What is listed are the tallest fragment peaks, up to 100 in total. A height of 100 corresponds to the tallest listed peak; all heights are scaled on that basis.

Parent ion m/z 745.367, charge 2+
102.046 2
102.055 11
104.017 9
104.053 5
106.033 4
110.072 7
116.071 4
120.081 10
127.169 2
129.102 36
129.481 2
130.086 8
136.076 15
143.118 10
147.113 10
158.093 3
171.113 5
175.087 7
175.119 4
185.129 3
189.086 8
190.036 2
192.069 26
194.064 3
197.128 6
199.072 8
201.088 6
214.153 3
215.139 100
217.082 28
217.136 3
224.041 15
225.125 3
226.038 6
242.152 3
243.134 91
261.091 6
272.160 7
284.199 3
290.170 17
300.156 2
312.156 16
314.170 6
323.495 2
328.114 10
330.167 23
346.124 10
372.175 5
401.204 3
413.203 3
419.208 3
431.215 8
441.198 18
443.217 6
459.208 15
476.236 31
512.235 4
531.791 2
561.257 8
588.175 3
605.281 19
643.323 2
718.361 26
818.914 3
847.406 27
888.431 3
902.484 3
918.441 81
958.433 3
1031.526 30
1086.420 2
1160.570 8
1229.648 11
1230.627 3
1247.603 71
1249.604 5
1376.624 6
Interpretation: IESEIAELEGEE[Methyl]K
Probability correct: 90%
PTMs: methylation on E12; Formula: C63H104N14O27; Theoretical neutral mass: 1488.7195 Da; Explained intensity: 78%; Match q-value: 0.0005; Organism: Bacillus subtilis; Neutral mass: 1488.719 Da; Residues whose order the peaks leave open: none
Marked peaks: E immonium 102.055, y1-H2O 129.102, y1-NH3 130.086, y1 147.113, internal IA 185.129, internal ES-CO 189.086, internal ES-H2O 199.072, internal AE 201.088, a2 215.139, internal ES 217.082, b2-H2O 225.125, b2 243.134, y2-H2O 272.160, y2 290.170, internal LEG 300.156, b3-H2O 312.156, internal EIA 314.170, internal ESE-H2O 328.114, b3 330.167, internal ESE 346.124, internal ELE 372.175, y3-H2O 401.204, y3 419.208, a4 431.215, b4-H2O 441.198, internal EIAE 443.217, b4 459.208, y4 476.236, y5 605.281, b6 643.323, y6 718.361, y7 847.406, y8 918.441, y9 1031.526, y10 1160.570, y11 1247.603, y12 1376.624

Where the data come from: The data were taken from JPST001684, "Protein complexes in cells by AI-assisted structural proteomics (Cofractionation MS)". Material from Bacillus subtilis subsp. subtilis str. 168 was analysed. Recorded for this sample: strain: 168. Digestion: trypsin. Acquisition instrument: Q Exactive.